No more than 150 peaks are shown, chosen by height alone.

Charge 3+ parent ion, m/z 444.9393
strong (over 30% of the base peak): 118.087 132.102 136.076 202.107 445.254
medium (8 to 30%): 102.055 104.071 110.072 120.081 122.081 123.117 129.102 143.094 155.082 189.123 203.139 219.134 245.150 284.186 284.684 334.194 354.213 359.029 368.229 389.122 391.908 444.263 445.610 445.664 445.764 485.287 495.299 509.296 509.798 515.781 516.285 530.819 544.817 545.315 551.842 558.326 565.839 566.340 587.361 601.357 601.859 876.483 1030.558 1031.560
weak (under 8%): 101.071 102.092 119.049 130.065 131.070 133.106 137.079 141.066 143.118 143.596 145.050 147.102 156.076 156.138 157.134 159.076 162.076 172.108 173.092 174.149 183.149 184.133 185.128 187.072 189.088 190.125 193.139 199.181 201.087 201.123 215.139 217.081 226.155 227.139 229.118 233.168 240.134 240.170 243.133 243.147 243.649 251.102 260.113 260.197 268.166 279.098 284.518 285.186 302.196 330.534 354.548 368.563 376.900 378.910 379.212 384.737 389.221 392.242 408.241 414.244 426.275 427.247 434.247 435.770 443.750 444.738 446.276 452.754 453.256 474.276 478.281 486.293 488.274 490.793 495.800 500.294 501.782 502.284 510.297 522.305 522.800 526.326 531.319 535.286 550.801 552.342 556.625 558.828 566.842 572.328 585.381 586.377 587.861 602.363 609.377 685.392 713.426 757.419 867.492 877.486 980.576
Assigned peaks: 132.102 (y1); 203.139 (y2); 414.244 (b3); 452.754 (b7++); 509.296 (b8++); 565.839 (b9++); 601.357 (b10++); 185.128 (y2-H2O); 500.294 (b8-H2O++); 101.071 (immonium Q); 102.055 (immonium E); 120.081 (immonium F); 133.106 (y1 iso1); 453.256 (b7++ iso1); 509.798 (b8++ iso1); 510.297 (b8++ iso2); 566.340 (b9++ iso1); 566.842 (b9++ iso2); 601.859 (b10++ iso1); 602.363 (b10++ iso2)
Best match: REKQSKFILAL
Confidence: high
Lower-ranked matches: none in contention
Modified residues: none
Chemical formula: C61H105N17O16
Monoisotopic mass: 1331.7925 Da
Backbone bonds with an ion: 5 of 10
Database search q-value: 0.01
From protein: Aurora kinase A (AURKA, O14965)
Position in protein: 151-161
Precursor neutral mass: 1331.796 Da
Stretches of unproven order: R1-K3, Q4-F7

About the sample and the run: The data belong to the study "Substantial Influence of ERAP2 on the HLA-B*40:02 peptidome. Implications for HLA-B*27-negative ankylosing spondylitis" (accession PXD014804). Organism of origin: Homo sapiens. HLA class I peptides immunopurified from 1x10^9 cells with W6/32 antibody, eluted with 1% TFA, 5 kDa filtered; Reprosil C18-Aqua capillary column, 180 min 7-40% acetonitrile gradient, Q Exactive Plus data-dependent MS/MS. Keep in mind that nobody digested this sample with a protease before measuring it. Peptide fragmentation: HCD.